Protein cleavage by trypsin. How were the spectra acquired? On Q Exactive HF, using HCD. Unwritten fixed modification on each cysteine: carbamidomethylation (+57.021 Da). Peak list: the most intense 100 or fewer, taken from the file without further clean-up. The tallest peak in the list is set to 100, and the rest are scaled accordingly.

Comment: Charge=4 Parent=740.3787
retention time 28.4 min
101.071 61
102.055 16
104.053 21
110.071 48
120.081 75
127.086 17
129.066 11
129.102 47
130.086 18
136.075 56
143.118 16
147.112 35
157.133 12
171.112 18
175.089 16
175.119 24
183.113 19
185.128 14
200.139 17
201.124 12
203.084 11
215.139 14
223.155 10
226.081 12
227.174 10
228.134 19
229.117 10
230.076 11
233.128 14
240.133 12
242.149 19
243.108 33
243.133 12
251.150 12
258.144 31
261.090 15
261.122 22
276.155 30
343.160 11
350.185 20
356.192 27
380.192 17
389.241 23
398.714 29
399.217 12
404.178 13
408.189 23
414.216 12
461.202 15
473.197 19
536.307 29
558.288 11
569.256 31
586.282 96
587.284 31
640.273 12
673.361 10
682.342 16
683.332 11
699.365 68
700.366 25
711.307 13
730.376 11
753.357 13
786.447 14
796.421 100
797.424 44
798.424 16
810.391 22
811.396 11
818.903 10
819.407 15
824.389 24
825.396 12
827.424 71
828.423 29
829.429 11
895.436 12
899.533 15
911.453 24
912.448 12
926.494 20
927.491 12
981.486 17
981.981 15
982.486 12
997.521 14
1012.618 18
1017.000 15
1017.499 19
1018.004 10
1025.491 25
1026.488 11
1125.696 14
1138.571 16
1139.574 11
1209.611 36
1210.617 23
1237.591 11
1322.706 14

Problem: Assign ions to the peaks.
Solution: imm. Q = 101.07; imm. E = 102.06; imm. M = 104.05; imm. H = 110.07; imm. F = 120.08; y1-H2O = 129.10; y1-NH3 = 130.09; imm. Y = 136.08; int. VA-CO = 143.12; y1 = 147.11; int. IA-CO = 157.13; int. VA = 171.11; int. AM-CO = 175.09; int. IA = 185.13; int. NL-CO = 200.14; int. AM = 203.08; int. EL-CO = 215.14; int. HI-CO = 223.16; int. LL = 227.17; int. NL = 228.13; int. DN = 230.08; int. PY-CO = 233.13; int. LQ = 242.15; int. EL = 243.13; int. HI = 251.15; y2-H2O = 258.14; int. ME = 261.09; int. PY = 261.12; y2 = 276.16; int. DNL = 343.16; b6++ = 350.19; int. LEH = 380.19; y3 = 389.24; y6++ = 398.71; y6++ isotope = 399.22; int. PYF = 408.19; b7++ = 414.22; b4 = 473.20; y4 = 536.31; a5 = 558.29; b5-NH3 = 569.26; b5 = 586.28; b5 isotope = 587.28; b6-NH3 = 682.34; b6 = 699.37; b6 isotope = 700.37; y12++ = 730.38; y6 = 796.42; y6 isotope = 797.42; y6 2nd isotope = 798.42; b7-NH3 = 810.39; b7-NH3 isotope = 811.40; b14++ = 818.90; b14++ isotope = 819.41; b7 = 827.42; b7 isotope = 828.42; b7 2nd isotope = 829.43; y7 = 911.45; y7 isotope = 912.45; b8 = 926.49; b8 isotope = 927.49; y16++ = 981.49; y16++ isotope = 981.98; y16++ 2nd isotope = 982.49; b9 = 997.52; y17++ = 1017.00; y17++ isotope = 1017.50; y17++ 2nd isotope = 1018.00; y8 = 1025.49; y8 isotope = 1026.49; y9 = 1138.57; y9 isotope = 1139.57; y10 = 1209.61; y10 isotope = 1210.62; y11 = 1322.71

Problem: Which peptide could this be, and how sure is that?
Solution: KDDNLLQVAMELEHIALNDPYFIEK, probability 99%